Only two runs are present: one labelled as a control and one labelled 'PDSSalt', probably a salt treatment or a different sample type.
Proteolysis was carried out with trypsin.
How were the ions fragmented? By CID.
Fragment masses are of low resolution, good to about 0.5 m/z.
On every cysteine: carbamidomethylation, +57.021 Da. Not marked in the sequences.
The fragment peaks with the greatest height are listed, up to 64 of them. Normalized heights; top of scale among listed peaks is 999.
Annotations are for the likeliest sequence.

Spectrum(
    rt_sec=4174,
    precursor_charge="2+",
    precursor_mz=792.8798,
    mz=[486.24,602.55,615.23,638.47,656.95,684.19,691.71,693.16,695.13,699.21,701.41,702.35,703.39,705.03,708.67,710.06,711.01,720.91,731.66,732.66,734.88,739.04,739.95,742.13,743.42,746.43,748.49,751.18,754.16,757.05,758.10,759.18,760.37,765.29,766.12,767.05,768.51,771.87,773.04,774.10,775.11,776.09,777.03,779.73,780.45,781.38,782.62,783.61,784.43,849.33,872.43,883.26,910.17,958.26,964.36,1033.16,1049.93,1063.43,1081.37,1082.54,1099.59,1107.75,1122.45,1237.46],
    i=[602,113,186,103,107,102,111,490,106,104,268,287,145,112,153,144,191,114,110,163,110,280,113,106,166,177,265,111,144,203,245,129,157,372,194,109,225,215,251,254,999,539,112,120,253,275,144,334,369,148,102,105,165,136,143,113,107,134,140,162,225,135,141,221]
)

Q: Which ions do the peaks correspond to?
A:
| m/z | ion |
|---|---|
| 486.24 | y4 |
| 615.23 | y5 +E |
| 702.35 | y6 +S |
| 849.33 | y7 +F |
| 964.36 | y8 +D |
| 1122.45 | y10 +GT |
| 1237.46 | y11 +D |
| 693.16 | y12^2 +F |
| 883.26 | b8 |
| 1099.59 | b10 +SE |
| 1081.37 | b10-18 |
| 783.61 | p-18^2 |
| 703.39 | y6+i |

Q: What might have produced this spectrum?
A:
#1 SLFDGTDFSEPLTR	99%

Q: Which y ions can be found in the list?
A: y4, y5, y6, y7, y8, y10, y11 and y12.